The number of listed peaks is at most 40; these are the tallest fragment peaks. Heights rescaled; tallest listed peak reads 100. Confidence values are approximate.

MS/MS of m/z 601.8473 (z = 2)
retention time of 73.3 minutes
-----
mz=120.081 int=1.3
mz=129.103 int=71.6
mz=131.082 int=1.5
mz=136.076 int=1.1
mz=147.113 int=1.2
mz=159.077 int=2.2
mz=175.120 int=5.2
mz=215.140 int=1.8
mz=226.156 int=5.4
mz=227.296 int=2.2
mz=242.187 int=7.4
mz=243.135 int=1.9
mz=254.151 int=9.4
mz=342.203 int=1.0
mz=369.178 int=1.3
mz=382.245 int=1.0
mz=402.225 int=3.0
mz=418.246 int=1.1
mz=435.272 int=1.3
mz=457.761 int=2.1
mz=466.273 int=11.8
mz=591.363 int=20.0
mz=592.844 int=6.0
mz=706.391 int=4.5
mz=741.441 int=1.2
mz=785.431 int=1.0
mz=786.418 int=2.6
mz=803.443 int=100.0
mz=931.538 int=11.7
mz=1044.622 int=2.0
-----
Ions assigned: 120.081 = imm(F); 131.082 = a2; 159.077 = b2; 175.120 = y1; 215.140 = internal-TI; 226.156 = internal-KP; 242.187 = internal-IK; 254.151 = b3-H2O; 369.178 = internal-PDGV; 382.245 = b4-H2O; 402.225 = y7 2+; 418.246 = y3-NH3; 435.272 = y3; 457.761 = y8-NH3 2+; 466.273 = y8 2+; 591.363 = y5; 592.844 = precursor-H2O 2+; 706.391 = y6; 785.431 = y7-H2O; 786.418 = y7-NH3; 803.443 = y7; 931.538 = y8; 1044.622 = y9
Suggested sequence: GTIKPDGVFLR - very high
Modifications: none
Calculated monoisotopic mass: 1201.6819 Da
Precursor neutral mass: 1201.680 Da
Peptide ends: one end was not made by the enzyme
Residues whose order the peaks leave open: G1-T2, G7-V8, F9-L10

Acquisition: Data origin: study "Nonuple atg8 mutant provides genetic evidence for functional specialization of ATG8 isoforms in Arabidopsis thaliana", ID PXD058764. Sample species: Arabidopsis thaliana. Conditions of this sample: strain: Col-0; material: seedlings, 7-day-old; extract: streptavidin pull-down of biotinylated proteins, on-bead trypsin digest. Digestion: trypsin. Note that the data were acquired on Orbitrap Exploris 480 with HCD fragmentation.